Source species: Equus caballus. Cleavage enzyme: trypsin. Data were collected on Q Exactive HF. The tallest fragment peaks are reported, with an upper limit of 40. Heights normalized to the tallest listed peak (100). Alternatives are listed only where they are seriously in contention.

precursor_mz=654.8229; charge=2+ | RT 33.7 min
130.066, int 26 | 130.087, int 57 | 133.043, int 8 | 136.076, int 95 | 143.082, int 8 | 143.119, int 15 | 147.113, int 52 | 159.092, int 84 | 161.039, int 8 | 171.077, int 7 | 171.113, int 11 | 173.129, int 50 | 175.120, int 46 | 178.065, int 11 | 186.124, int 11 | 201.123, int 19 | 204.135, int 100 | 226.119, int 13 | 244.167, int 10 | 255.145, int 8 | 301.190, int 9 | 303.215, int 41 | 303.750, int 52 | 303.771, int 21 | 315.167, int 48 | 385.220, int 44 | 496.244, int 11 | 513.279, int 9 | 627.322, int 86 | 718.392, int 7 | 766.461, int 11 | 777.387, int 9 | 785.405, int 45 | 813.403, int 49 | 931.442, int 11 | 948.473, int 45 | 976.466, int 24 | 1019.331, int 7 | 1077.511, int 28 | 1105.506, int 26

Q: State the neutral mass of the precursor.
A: From (m/z − 1.00728) × 2 we get 1307.631 Da.

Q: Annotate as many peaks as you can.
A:
147.11  y1 +K
204.14  y2 +G
496.24  y4 +YE
385.22  b3 +RID
513.28  b4 +Q
627.32  b5 +N
813.40  b6 +W
976.47  b7 +Y
1105.51  b8 +E
130.09  y1-NH3
186.12  y2-H2O
315.17  y3-H2O
785.41  a6
948.47  a7
1077.51  a8
136.08  immonium Y
159.09  immonium W

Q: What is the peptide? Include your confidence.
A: RIDQNWYEGK (99%)

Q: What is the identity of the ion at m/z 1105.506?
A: At m/z 1105.506 the ion is b8, which denotes the first 8 residues (RIDQNWYE), charge 1+.